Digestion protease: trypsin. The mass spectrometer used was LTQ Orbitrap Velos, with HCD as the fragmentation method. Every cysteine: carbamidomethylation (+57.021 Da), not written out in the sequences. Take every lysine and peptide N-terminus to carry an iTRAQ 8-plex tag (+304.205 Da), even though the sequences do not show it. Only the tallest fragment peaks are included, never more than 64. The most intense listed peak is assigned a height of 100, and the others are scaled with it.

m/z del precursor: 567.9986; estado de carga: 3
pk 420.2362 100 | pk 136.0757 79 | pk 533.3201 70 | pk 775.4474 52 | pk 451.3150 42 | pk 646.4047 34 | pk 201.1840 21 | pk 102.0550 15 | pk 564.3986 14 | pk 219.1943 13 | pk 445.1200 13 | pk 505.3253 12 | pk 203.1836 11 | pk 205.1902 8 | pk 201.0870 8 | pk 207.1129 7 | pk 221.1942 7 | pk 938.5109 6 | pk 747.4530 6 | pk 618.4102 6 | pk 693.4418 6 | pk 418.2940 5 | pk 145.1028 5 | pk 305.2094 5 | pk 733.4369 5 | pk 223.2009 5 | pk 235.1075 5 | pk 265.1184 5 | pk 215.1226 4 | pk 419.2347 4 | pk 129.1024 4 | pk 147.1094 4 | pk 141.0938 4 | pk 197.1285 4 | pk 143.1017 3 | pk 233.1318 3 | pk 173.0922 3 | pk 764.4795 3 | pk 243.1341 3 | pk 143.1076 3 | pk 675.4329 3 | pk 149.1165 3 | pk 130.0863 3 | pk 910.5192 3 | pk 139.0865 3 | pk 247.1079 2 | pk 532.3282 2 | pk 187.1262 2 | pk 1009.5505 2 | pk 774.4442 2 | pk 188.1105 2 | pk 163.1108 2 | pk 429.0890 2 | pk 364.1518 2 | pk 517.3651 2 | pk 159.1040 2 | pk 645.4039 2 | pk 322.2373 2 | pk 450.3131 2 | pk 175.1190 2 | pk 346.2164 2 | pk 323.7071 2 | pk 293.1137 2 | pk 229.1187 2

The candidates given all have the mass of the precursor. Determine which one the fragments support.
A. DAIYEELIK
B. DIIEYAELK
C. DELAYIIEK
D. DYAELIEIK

Answer: B, DIIEYAELK.

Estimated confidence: almost certain
Peak labels: {"451.3150": "y1", "564.3986": "y2", "693.4418": "y3", "764.4795": "y4", "420.2362": "b1", "533.3201": "b2", "646.4047": "b3", "775.4474": "b4", "938.5109": "b5", "1009.5505": "b6", "675.4329": "y3-18", "747.4530": "y4-17", "910.5192": "y5-17", "505.3253": "a2", "618.4102": "a3", "173.0922": "int(AE-28)", "201.0870": "int(AE)", "207.1129": "int(YA-28)", "235.1075": "int(YA)", "243.1341": "int(IE)", "265.1184": "int(EY-28)", "293.1137": "int(EY)", "364.1518": "int(EYA)", "102.0550": "immonium E", "136.0757": "immonium Y", "305.2094": "intact tag"}